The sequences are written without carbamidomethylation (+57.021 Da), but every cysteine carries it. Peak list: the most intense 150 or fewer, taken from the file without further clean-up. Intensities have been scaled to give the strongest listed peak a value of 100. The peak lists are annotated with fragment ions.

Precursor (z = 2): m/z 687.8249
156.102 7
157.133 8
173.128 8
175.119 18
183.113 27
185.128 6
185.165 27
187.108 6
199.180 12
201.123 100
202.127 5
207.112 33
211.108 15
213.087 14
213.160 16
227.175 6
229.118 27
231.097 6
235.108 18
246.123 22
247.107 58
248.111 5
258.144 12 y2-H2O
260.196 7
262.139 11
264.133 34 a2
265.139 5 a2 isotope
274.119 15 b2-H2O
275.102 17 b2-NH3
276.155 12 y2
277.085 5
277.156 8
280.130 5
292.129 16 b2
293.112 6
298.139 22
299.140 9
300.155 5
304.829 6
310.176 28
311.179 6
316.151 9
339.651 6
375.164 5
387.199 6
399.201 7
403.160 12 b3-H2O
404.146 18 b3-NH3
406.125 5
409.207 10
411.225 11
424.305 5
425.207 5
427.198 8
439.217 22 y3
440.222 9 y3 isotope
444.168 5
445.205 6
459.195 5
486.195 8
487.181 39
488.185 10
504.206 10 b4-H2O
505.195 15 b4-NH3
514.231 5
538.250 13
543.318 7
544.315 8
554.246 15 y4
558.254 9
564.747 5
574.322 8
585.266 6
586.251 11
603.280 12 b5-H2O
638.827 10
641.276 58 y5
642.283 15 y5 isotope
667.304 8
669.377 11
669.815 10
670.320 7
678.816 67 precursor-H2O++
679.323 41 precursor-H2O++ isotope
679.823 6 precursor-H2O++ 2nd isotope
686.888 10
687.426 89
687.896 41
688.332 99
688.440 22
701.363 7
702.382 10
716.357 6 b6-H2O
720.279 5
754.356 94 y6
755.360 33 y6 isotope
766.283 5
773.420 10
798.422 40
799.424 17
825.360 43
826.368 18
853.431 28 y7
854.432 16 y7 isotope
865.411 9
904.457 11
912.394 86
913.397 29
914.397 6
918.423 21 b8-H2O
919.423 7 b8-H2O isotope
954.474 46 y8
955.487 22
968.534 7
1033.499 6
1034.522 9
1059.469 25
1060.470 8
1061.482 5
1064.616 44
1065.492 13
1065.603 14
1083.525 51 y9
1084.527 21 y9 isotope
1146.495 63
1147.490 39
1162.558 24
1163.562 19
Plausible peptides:
#1 QYETVLSDYEK | 99%
Mods: none
Formula: C61H91N13O23
Calculated mass: 1373.6351 Da
Precursor mass error: +0.1 ppm
Backbone bonds with an ion: 8 of 10
Source protein: Ribonucleoside-diphosphate reductase subunit beta (nrdB, O67475)
Position in protein: 73-83
Further peaks fit a co-eluting peptide: EVSFSASEEFDK (2+, m/z 687.80): b2 229.12, y2 262.14, b3 316.15, y3 409.21, y4 538.25, y7 825.36, y8 912.39, y9 1059.47, y10 1146.50

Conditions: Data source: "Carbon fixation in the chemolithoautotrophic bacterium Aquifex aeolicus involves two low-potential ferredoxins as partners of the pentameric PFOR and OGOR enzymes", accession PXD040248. The sample is from Aquifex aeolicus. Recorded for this sample: strain: VF5; material: cells; medium: SME mineral medium with thiosulfate under H2/CO2; time: late exponential phase; extract: total protein extract (5% SDS), S-Trap digestion. Digestion protease: trypsin. Which instrument and fragmentation? Q Exactive and HCD.